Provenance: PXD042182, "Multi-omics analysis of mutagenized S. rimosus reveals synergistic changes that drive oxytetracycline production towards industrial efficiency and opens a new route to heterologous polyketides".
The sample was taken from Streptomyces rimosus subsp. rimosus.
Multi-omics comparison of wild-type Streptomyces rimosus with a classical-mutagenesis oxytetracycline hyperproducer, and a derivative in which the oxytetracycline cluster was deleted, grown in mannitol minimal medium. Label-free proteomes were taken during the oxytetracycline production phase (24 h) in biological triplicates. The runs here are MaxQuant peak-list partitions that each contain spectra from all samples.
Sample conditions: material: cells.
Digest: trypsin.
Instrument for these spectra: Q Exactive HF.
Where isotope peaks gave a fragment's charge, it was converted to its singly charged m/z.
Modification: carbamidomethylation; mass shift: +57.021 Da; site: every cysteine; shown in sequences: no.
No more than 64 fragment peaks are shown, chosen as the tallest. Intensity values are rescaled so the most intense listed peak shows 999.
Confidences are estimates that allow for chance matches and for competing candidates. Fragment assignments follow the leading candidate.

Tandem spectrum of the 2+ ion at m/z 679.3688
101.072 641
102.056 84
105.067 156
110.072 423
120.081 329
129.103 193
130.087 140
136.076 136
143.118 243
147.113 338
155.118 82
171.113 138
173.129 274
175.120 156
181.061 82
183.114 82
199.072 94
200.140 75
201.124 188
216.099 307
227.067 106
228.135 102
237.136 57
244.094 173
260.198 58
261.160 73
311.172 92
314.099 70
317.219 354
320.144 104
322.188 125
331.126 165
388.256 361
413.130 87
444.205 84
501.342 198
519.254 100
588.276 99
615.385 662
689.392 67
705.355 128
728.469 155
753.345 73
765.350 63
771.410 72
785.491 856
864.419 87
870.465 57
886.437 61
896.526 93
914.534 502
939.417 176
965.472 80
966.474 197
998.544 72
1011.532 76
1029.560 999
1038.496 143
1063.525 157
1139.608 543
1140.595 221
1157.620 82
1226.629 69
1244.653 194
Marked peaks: {"imm Q": 101.07, "imm E": 102.06, "y1-H2O": 129.10, "y1-NH3": 130.09, "internal GI-CO": 143.12, "y1": 147.11, "internal GI": 171.11, "a2": 173.13, "b2-H2O": 183.11, "internal IN-CO": 200.14, "b2": 201.12, "internal SQ": 216.10, "internal IN": 228.14, "internal QD": 244.09, "y2": 260.20, "b3-H2O": 311.17, "y3": 317.22, "internal SQD": 331.13, "y4": 388.26, "y5": 501.34, "y6": 615.39, "y7": 728.47, "y8": 785.49, "y9-H2O": 896.53, "y9": 914.53, "y10": 1029.56, "y11-H2O": 1139.61, "y11-NH3": 1140.60, "y11": 1157.62, "y12": 1244.65}
Top candidate: LSQDEGINLAGIK (99%)
Modifications: none
Calculated monoisotopic mass: 1356.7249 Da
Precursor error: -1.4 ppm
Protein match: Heat shock protein HspR (hspR2, A0ABY3Z4Y1)
Organism: Streptomyces rimosus
Order not fixed by the main ion series: none